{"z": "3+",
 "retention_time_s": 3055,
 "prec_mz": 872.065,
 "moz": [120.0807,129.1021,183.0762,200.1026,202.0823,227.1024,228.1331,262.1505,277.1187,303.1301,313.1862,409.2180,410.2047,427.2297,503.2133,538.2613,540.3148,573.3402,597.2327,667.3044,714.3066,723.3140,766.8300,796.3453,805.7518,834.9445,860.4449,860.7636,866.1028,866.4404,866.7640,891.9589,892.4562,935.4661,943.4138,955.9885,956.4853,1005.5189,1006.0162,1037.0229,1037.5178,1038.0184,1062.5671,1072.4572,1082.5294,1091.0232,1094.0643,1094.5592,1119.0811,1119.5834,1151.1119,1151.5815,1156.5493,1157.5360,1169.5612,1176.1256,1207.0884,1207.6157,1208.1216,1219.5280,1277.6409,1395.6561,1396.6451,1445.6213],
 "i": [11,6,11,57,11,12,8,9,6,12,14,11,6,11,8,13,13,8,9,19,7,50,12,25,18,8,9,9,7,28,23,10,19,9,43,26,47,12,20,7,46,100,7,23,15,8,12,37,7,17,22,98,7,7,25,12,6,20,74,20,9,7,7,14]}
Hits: {"SNTMYKPIFSPEFEFEEEFSR": "firm"}
PTMs: none
Cleavages seen: 14 of 20
Observed mass: 2613.173 Da
Peak labels:
ion	m/z
y2	262.1505
y3	409.2180
y4	538.2613
y5	667.3044
y6	796.3453
y7	943.4138
y8	1072.4572
y9	1219.5280
y11	1445.6213
y11^2+	723.3140
y12^2+	766.8300
b2	202.0823
b3	303.1301
b5	597.2327
b8	935.4661
b9	1082.5294
b10	1169.5612
b12	1395.6561
y11-18^2+	714.3066
internal PEFE	503.2133
imm F	120.0807

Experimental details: Fragmentation mode: HCD. Source: synthetic peptides.